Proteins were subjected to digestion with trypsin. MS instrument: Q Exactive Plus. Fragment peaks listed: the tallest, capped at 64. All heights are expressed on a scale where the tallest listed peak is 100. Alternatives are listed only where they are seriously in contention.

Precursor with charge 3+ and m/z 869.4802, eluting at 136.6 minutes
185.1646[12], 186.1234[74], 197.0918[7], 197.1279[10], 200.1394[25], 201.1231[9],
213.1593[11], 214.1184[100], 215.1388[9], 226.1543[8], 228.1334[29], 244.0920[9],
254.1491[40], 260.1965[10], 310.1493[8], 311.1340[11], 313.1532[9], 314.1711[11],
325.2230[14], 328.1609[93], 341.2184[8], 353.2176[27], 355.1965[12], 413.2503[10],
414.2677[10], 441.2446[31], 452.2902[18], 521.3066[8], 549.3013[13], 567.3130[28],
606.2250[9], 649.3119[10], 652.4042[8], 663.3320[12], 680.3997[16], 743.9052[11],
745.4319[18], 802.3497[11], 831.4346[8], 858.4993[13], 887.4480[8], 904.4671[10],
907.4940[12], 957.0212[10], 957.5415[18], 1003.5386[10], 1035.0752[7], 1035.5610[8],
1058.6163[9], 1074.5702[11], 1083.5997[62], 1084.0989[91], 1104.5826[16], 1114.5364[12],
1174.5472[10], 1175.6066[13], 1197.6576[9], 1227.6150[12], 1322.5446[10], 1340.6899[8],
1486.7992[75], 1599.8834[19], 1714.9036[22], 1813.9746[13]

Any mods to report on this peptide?
None to report.

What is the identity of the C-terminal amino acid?
That is lysine (K).

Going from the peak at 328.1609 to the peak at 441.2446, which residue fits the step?
The gap equals 113.0837 and corresponds to leucine or isoleucine (L/I), which has a residue mass of 113.0841.

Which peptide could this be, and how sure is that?
NVNLPGVVVDLPTLTDKDVEDILK [99%]

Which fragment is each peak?
186.1234  a2
197.0918  b2-NH3
197.1279  TL-H2O internal
200.1394  NL-CO internal
214.1184  b2
215.1388  TL internal
228.1334  NL internal
254.1491  PGV internal
260.1965  y2
310.1493  b3-H2O
311.1340  b3-NH3
314.1711  VVD internal
328.1609  b3
353.2176  PGVV internal
413.2503  a4
441.2446  b4
567.3130  PGVVVD internal
743.9052  y13 2+
831.4346  y7
907.4940  y16 2+
957.0212  y17 2+
1035.0752  y19 2+
1074.5702  y9
1083.5997  y20 2+
1084.0989  y20 2+ iso1
1175.6066  y10
1486.7992  y13
1599.8834  y14
1714.9036  y15
1813.9746  y16

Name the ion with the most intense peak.
The peak at m/z 214.1184 comes from b2, that is, the first 2 residues (NV), charge 1+.

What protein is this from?
Pyruvate kinase (At5g63680, Q0WN17), residues 177 to 200 (shared; other genes: 1).